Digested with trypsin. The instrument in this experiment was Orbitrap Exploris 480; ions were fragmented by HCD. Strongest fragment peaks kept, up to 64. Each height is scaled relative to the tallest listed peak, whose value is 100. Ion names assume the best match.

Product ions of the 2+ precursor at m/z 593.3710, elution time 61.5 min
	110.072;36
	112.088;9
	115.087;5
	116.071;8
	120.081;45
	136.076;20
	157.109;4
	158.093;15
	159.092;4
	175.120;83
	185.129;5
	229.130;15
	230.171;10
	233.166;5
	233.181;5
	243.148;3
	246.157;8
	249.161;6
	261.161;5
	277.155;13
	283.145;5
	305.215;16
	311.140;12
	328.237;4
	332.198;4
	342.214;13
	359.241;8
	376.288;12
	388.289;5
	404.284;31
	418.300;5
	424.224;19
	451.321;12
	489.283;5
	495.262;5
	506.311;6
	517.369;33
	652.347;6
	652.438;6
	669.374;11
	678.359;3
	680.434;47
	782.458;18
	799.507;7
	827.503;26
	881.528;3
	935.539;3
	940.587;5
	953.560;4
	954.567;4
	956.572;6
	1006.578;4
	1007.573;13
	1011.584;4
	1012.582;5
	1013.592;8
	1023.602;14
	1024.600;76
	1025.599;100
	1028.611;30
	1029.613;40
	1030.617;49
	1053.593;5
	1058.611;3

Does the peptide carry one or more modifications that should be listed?
Yes. Modification list: a TMTpro tag on the N-terminus.

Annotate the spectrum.
175.12 (y1); 246.16 (y2); 359.24 (y3); 506.31 (y4); 669.37 (y5); 782.46 (y6); 404.28 (b1); 517.37 (b2); 680.43 (b3); 827.50 (b4); 940.59 (b5); 157.11 (y1-H2O); 158.09 (y1-NH3); 229.13 (y2-NH3); 342.21 (y3-NH3); 489.28 (y4-NH3); 652.35 (y5-NH3); 376.29 (a1); 652.44 (a3); 799.51 (a4); 185.13 (int LA); 233.17 (int FL-CO); 249.16 (int IY-CO); 261.16 (int FL); 277.16 (int IY); 283.15 (int YF-CO); 311.14 (int YF); 332.20 (int FLA); 424.22 (int IYF); 495.26 (int YFLA); 112.09 (imm. R-NH3); 120.08 (imm. F); 136.08 (imm. Y); 305.22 (intact tag)

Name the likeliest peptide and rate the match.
{"[TMTpro]-VIYFLAR": "almost certain, 99%"}

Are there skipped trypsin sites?
Count: 0.

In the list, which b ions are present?
b1, b2, b3, b4 and b5.

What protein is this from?
Sterol regulatory element-binding protein cleavage-activating protein (Scap, Q6GQT6), residues 506 to 512.